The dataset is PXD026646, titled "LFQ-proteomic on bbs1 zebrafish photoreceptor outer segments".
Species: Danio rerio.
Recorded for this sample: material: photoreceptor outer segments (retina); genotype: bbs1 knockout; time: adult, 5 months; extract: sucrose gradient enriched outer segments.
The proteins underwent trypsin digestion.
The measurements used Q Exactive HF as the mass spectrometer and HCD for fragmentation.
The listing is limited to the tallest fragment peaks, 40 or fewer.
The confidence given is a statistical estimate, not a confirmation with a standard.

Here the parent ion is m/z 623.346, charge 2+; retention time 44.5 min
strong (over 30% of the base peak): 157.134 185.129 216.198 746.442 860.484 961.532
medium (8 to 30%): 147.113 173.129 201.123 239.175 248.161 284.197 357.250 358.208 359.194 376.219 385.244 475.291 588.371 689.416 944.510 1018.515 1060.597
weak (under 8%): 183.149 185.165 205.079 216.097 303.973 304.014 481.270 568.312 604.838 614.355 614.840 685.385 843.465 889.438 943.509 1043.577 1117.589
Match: KVDFAAAGEPLK, highly likely, 90%
PTMs: none
Molecular formula: C57H92N14O17
Calculated monoisotopic mass: 1244.6765 Da
Matched intensity: 10%
Species: Danio rerio
Precursor neutral mass: 1244.677 Da
Order not shown by the fragments: D3-A5, A7-E9, P10-L11
Ions assigned:
- y(1), 147.113
- y(3), 357.250
- y(6), 614.355
- parent-NH3 2+, 614.840
- y(7), 685.385
- b(9), 889.438
- y(10), 1018.515
- y(11), 1117.589
Likely co-fragmented peptide: ALVTNGTLVQTK, charge 2, m/z 622.86; its peaks: b(2) 185.129, y(2) 248.161, b(3) 284.197, y(3) 376.219, b(4) 385.244, y(4) 475.291, y(5) 588.371, y(6) 689.416, y(7) 746.442, y(8) 860.484, y(9) 961.532, y(10) 1060.597